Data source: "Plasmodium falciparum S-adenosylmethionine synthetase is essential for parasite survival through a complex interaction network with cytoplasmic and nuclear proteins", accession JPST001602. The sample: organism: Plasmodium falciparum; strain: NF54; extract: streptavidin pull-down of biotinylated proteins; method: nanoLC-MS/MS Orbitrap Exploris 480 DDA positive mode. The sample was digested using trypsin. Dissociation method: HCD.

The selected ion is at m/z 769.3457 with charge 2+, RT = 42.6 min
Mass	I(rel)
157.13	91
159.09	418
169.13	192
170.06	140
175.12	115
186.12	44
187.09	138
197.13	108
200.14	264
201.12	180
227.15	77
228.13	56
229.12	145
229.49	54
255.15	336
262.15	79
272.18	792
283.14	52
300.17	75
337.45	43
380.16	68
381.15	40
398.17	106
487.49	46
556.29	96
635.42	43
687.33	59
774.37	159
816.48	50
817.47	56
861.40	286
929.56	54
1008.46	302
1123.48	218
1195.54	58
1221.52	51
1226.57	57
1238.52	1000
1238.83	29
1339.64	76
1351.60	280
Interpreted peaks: {"y1": 175.12, "y2": 262.15, "y4": 556.29, "y5": 687.33, "y6": 774.37, "y7": 861.40, "y8": 1008.46, "y9": 1123.48, "y10": 1238.52, "y11": 1351.60, "b2": 300.17, "a2": 272.18, "internal ID-CO": 201.12, "internal ID": 229.12, "immonium W": 159.09}
Best hit: WIDDFSSMFFSR (99%)
Mods: none
Theoretical neutral mass: 1536.6708 Da
Precursor mass error: +4.0 ppm
Share of listed intensity explained: 64%
Cleavages seen: 10 of 11
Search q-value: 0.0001
Observed mass: 1536.677 Da